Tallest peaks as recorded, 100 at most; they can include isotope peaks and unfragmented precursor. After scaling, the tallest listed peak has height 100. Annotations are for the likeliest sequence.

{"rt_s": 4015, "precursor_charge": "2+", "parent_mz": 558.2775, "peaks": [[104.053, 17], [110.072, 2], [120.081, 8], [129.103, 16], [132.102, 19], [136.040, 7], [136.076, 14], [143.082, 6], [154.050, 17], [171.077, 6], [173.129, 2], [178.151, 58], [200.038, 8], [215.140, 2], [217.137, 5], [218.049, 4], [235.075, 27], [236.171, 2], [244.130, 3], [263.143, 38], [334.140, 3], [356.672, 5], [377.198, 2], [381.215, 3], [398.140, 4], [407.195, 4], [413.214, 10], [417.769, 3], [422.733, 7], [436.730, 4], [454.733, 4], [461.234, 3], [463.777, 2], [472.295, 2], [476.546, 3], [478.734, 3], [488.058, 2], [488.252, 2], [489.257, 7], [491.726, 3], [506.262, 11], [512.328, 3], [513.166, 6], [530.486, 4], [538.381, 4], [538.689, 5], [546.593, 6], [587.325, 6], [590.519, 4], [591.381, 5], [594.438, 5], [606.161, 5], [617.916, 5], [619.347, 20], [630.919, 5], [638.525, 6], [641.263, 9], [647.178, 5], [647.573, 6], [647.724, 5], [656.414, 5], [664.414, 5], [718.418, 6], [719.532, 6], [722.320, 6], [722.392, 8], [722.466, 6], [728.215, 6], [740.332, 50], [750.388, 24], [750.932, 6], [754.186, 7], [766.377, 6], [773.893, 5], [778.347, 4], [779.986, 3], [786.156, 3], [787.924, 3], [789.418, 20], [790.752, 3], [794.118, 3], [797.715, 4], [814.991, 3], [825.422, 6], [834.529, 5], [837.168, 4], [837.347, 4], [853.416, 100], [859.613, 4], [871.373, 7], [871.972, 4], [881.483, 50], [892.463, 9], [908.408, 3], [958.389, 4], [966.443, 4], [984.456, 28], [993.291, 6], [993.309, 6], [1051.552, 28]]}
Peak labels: imm. M (104.053); y1 (132.102); imm. Y (136.076); b2-CH4SO (171.077); b2 (235.075); int DK (244.130); y2 (263.143); b3-CH4SO (334.140); b3 (398.140); int YDK (407.195); int KVLM (472.295); int YDKV (506.262); b4 (513.166); b5 (641.263); y6 (718.418); b6-H2O (722.320); b6 (740.332); b7-CH4SO (789.418); a7 (825.422); b7 (853.416); y7 (881.483); b8-H2O (966.443); b8 (984.456)
Assignment: SM[+15.9949]YDKVLML
ID confidence: near certain
Elemental formula: C49H82N10O15S2; Theoretical neutral mass: 1114.5403 Da; Precursor error: +0.2 ppm; Explained intensity: 47%; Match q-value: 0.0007; Source protein: General transcription factor 3C polypeptide 5 (GTF3C5, Q9Y5Q8); Organism: Homo sapiens; Stretches of unproven order: S1-M2

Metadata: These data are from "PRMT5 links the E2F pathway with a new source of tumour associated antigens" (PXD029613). Sample species: Homo sapiens. HLA class I complexes immunoprecipitated with W6/32 antibody, eluted with acetic acid, peptides separated on ProSwift RP-1S into two pooled fractions (even/odd), label-free, Orbitrap Fusion Lumos. Recorded for this sample: strain: HCT116; material: colon cancer cells. Undigested sample; no protease applied. The experiment used Orbitrap Fusion Lumos as its mass spectrometer.